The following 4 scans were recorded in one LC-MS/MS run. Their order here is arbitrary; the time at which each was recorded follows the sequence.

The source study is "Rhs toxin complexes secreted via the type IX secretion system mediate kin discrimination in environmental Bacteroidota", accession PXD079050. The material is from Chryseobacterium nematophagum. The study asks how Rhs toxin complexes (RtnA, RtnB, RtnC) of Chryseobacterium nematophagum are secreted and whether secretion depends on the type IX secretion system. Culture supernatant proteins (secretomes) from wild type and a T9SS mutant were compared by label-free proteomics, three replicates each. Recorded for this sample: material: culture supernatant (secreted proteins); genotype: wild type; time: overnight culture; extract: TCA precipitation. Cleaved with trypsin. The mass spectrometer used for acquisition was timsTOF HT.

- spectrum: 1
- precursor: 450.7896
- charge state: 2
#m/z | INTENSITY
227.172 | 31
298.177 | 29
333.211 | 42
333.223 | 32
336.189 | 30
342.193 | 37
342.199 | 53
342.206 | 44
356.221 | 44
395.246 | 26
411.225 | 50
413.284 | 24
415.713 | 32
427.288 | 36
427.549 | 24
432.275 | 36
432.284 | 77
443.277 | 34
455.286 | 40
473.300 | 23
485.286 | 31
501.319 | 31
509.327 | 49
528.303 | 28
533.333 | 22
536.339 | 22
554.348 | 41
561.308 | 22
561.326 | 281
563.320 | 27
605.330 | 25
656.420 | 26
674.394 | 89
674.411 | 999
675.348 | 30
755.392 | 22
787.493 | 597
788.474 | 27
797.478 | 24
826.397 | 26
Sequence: ILLEVVSK [0.99]
Assigned peaks:
m/z 227.172: b2
m/z 333.211: y3
m/z 356.221: internal-LLE
m/z 432.284: y4
m/z 455.286: internal-LLEV
m/z 561.326: y5
m/z 674.411: y6
m/z 787.493: y7
tR = 42.6 min

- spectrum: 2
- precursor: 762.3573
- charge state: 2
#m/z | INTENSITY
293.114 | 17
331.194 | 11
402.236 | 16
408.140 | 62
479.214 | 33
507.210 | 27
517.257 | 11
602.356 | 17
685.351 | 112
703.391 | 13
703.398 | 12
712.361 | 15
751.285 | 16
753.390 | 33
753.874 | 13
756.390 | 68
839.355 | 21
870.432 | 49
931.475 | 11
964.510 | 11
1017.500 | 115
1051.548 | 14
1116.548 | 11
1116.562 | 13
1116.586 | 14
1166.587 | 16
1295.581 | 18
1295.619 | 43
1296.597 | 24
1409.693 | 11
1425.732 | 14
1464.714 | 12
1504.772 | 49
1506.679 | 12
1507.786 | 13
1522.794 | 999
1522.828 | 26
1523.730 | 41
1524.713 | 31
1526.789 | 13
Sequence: YEN(+0.98)VFNAPADAPSK [0.99]
Assigned peaks:
m/z 293.114: b2
m/z 331.194: y3
m/z 402.236: y4
m/z 408.140: b3
m/z 479.214: a4
m/z 507.210: b4
m/z 517.257: y5
m/z 685.351: y7
m/z 751.285: b6-NH3
m/z 756.390: y8
m/z 839.355: b7
m/z 870.432: y9
m/z 1017.500: y10
m/z 1116.562: y11
tR = 32.3 min

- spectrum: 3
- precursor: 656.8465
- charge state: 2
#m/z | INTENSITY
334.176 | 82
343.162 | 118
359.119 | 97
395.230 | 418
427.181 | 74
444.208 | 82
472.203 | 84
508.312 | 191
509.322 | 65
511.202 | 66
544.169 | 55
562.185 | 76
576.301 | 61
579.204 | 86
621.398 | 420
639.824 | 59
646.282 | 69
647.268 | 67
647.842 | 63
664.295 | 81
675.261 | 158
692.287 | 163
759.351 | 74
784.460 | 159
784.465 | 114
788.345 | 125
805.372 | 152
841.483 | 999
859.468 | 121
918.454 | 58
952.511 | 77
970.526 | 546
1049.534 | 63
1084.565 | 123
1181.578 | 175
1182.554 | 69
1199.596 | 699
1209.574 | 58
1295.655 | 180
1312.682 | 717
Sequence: LN(+0.98)NEGYLIFTK [0.98]
Assigned peaks:
m/z 334.176: internal-GYL
m/z 343.162: b3
m/z 359.119: internal-N(+0.98)NE
m/z 395.230: y3
m/z 444.208: a4
m/z 472.203: b4
m/z 508.312: y4
m/z 621.398: y5
m/z 647.842: p-H2O 2+
m/z 664.295: a6
m/z 675.261: b6-NH3
m/z 692.287: b6
m/z 784.460: y6
m/z 788.345: b7-NH3
m/z 805.372: b7
m/z 841.483: y7
m/z 918.454: b8
m/z 952.511: y8-H2O
m/z 970.526: y8
m/z 1084.565: y9
m/z 1181.578: y10-H2O
m/z 1182.554: y10-NH3
m/z 1199.596: y10
m/z 1312.682: p
tR = 44.8 min

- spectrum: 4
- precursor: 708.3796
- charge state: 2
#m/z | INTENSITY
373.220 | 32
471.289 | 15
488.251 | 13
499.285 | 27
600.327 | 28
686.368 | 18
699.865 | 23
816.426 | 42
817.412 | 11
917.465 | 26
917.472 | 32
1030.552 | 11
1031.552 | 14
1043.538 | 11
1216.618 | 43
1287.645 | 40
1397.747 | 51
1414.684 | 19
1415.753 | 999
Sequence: KAGEITSQLN(+0.98)TPR [0.90]; else KAGEITSQIN(+0.98)TPR [0.05]
Assigned peaks (best match):
m/z 373.220: y3
m/z 471.289: a5
m/z 488.251: y4
m/z 499.285: b5
m/z 600.327: b6
m/z 699.865: p-NH3 2+
m/z 816.426: y7
m/z 917.465: y8
m/z 1030.552: y9
m/z 1031.552: y9 M+1
m/z 1043.538: b10
m/z 1216.618: y11
m/z 1287.645: y12
m/z 1415.753: p
tR = 24.6 min